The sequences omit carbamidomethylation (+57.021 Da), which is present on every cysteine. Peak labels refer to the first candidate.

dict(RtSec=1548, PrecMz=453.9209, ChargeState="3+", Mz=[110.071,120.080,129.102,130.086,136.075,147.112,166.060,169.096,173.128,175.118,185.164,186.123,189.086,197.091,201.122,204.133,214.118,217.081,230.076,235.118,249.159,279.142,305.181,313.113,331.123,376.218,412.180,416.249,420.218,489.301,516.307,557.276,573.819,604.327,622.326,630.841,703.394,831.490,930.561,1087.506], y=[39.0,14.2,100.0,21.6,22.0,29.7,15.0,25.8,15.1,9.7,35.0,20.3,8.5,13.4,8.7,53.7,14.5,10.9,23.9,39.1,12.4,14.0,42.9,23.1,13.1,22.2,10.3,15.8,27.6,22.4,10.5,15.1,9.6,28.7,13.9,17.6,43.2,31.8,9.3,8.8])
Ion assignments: 147.112 [y1], 204.133 [y2], 305.181 [y3], 376.218 [y4], 489.301 [y5], 604.327 [y6], 703.394 [y7], 831.490 [y8], 416.249 [y8++], 930.561 [y9], 516.307 [y10++], 573.819 [y11++], 630.841 [y12++], 214.118 [b2], 129.102 [y1-H2O], 130.086 [y1-NH3], 622.326 [y12-NH3++], 197.091 [b2-NH3], 412.180 [b4-H2O], 186.123 [a2], 173.128 [int(TV-CO)], 189.086 [int(DT-CO)], 201.122 [int(TV)], 217.081 [int(DT)], 230.076 [int(ND)], 313.113 [int(NDT-H2O)], 331.123 [int(NDT)]
Potential peptides:
* VNDTVKVDLATGK | 99%
Modified residues: none | Monoisotopic mass: 1358.7405 Da | Error: +0.2 ppm | Matched intensity: 70% | Cleavages seen: 12 of 12 | Protein's organism: Phaeodactylum tricornutum | Residues the ladder does not order: none

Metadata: Taxon: Phaeodactylum tricornutum. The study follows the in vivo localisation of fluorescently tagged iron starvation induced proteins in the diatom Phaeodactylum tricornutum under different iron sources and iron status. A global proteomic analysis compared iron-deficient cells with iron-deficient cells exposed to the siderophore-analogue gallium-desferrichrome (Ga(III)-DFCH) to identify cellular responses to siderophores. Conditions of this sample: material: cells. The digest was prepared with trypsin. The data come from Q Exactive Plus.